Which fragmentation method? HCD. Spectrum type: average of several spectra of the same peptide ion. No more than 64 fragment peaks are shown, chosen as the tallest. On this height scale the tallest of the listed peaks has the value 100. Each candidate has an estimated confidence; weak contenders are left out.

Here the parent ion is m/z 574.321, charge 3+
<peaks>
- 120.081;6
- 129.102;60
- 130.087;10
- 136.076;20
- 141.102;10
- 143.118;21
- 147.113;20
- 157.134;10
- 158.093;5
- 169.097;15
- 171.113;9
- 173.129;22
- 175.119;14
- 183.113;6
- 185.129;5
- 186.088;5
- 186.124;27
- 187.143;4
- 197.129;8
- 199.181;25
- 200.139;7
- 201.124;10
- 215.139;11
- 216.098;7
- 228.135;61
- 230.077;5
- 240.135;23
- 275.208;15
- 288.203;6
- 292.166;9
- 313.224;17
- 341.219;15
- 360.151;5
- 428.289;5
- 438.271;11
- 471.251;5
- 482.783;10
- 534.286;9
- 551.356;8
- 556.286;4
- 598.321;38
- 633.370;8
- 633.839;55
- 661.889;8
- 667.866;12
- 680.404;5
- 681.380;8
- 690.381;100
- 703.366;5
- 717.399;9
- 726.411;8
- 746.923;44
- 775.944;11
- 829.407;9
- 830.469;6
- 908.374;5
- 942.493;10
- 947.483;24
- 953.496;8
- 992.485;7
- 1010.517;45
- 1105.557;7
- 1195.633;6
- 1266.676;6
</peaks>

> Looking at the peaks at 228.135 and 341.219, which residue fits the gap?
For a gap of 113.084, the match is leucine or isoleucine (L/I), with residue mass 113.084.

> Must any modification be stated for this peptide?
Yes. To be listed: carboxymethylation on K7.

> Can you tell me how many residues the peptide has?
Length: 16 residues.

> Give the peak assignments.
m/z 228.14: b3
m/z 129.10: y1-H2O
m/z 633.84: b13-NH3++
m/z 1010.52: y9
m/z 136.08: Y immonium
m/z 147.11: y1
m/z 313.22: a4
m/z 275.21: y2
m/z 341.22: b4
m/z 438.27: y3
m/z 130.09: y1-NH3
m/z 534.29: int(ELYK)
m/z 551.36: y4
m/z 953.50: y8
m/z 200.14: a3
m/z 680.40: y5

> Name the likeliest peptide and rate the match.
GGLILAK[+58.0055]GGSEELYKK, confident

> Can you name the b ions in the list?
b3 and b4.